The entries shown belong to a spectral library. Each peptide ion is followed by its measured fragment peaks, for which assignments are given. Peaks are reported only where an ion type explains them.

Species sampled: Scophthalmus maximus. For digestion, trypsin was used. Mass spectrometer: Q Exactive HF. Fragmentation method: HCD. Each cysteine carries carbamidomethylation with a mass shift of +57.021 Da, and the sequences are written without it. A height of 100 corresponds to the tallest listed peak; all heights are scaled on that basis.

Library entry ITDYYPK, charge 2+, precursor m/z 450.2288
{129.10, 28} = y1-H2O
{130.09, 7} = y1-NH3
{136.08, 26} = Imm-Y
{147.11, 17} = y1
{187.14, 38} = a2
{215.14, 24} = b2
{226.15, 12} = y2-H2O
{244.17, 100} = y2
{312.15, 8} = b3-H2O
{343.16, 6} = y5^2+
{380.15, 14} = int(TDY)
{407.23, 15} = y3
{570.29, 18} = y4
{685.32, 43} = y5
{786.37, 88} = y6
Probability: 99%